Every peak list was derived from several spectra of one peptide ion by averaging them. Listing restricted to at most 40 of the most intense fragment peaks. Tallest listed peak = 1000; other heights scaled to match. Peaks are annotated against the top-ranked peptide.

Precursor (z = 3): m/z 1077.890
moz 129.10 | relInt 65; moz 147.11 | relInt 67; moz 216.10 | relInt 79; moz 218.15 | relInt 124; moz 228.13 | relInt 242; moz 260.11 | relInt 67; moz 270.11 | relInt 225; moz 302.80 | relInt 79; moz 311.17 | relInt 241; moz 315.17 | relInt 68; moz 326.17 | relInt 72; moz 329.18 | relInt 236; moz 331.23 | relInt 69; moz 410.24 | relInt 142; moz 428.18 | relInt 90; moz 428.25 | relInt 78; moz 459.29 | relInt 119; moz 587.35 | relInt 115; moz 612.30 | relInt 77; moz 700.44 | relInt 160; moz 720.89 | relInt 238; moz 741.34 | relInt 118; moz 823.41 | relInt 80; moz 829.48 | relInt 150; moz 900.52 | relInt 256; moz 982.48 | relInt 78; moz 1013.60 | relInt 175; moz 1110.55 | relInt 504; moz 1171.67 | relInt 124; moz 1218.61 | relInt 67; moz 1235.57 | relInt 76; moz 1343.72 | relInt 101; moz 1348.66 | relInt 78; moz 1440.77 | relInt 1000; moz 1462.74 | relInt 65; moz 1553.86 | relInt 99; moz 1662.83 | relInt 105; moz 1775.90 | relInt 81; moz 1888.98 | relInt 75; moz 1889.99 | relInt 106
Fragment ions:
- y1 +K, 147.11
- y2 +A, 218.15
- y3 +I, 331.23
- y5 +GA, 459.29
- y6 +Q, 587.35
- y7 +L, 700.44
- y8 +E, 829.48
- y9 +A, 900.52
- y10 +L, 1013.60
- y12 +SA, 1171.67
- y14 +GD, 1343.72
- y15 +P, 1440.77
- y15^2, 720.89
- y16 +L, 1553.86
- b2 +NT, 216.10
- b3 +V, 315.17
- y1-H2O, 129.10
- MQ internal, 260.11
- PGD internal, 270.11
- PGDSA internal, 428.18
Ranking: {"NTVMQM(+15.99)AFFHLTQILPGDSALAELQGAIAK": 0.50, "NTVM(+15.99)QMAFFHLTQILPGDSALAELQGAIAK": 0.45}
The fragments leave the site open.
Organism: Escherichia coli

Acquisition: The sample was obtained from Escherichia coli. Dissociation method: HCD.